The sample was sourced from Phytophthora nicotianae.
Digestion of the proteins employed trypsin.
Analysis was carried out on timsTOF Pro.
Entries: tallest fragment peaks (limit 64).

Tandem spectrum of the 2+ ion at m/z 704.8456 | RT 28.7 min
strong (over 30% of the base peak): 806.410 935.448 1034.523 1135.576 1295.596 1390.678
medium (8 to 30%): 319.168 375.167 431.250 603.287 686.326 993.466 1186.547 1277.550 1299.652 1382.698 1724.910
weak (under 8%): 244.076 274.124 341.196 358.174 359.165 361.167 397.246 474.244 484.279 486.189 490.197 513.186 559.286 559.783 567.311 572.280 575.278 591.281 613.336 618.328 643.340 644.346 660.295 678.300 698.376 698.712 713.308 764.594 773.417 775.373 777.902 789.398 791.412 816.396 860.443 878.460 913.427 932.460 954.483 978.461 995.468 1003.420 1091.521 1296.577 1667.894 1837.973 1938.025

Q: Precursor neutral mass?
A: Mass (neutral) 1407.677 Da, computed as (m/z − 1.00728) × 2.

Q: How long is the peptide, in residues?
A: Peptide length = 12 residues.

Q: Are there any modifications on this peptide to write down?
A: Yes. Mods: carbamidomethylation on C2.

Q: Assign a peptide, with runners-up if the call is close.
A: IC(+57.02)TVETSWLDGK - 99%

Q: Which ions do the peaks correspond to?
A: 1135.576 y10, 935.448 y8, 1295.596 y11, 1034.523 y9, 806.410 y7, 319.168 y3, 375.167 b3, 686.326 b6-H2O, 603.287 b5, 559.783 y10-NH3(2+), 474.244 b4, 274.124 b2, 490.197 internal C(+57.02)TVE, 789.398 y7-NH3, 559.286 y10-H2O(2+), 618.328 y5

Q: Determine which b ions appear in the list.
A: b2, b3, b4 and b5.

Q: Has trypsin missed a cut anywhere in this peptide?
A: No site was missed.

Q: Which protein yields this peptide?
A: Molybdenum cofactor sulfurase (AM587_10011408, A0A0W8C5L5), residues 1005 to 1016 (shared; other genes: 1).

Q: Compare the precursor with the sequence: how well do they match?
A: theoretical_mz=704.8425; error=+4.4 ppm.